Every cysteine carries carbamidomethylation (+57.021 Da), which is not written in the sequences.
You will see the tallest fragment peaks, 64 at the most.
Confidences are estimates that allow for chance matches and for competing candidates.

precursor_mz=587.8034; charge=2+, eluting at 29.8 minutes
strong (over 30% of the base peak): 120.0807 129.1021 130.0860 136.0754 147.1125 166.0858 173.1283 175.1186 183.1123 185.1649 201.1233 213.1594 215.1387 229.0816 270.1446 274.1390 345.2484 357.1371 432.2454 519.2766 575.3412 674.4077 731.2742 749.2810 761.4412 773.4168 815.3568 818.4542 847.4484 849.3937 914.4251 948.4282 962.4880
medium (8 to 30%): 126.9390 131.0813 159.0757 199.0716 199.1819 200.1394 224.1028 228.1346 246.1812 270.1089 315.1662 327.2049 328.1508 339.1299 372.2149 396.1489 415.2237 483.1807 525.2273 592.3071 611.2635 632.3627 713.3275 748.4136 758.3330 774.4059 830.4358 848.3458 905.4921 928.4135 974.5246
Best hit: (-17.03)-QSASGSVTEVVK
Confidence in the match: 99%
PTMs: cyclisation to pyroglutamate on the N-terminus
Chemical formula: C49H83N13O20
Calculated monoisotopic mass: 1173.5877 Da
Share of listed intensity explained: 30%
Cleavages seen: 9 of 11
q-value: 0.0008
Measured neutral mass: 1173.592 Da
Annotation: 818.4542 [y_8], 147.1125 [y_1], 129.1021 [y_1-H2O], 575.3412 [y_5], 761.4412 [y_7], 674.4077 [y_6], 357.1371 [b_4], 345.2484 [y_3], 130.0860 [y_1-NH3], 339.1299 [b_4-H2O], 246.1812 [y_2], 483.1807 [b_6-H2O], 905.4921 [y_9], 396.1489 [b_5-H2O], 199.0716 [b_2], 270.1089 [b_3], 372.2149 [y_7-H2O^2+]
Likely also present: DRM(+15.99)DQSVVGFDYEGK, charge 3, m/z 587.93; its peaks: 611.2635 [y_5], 758.3330 [y_6], 815.3568 [y_7], 914.4251 [y_8]

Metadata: The enzyme used for digestion was trypsin. Fragmentation was carried out by HCD.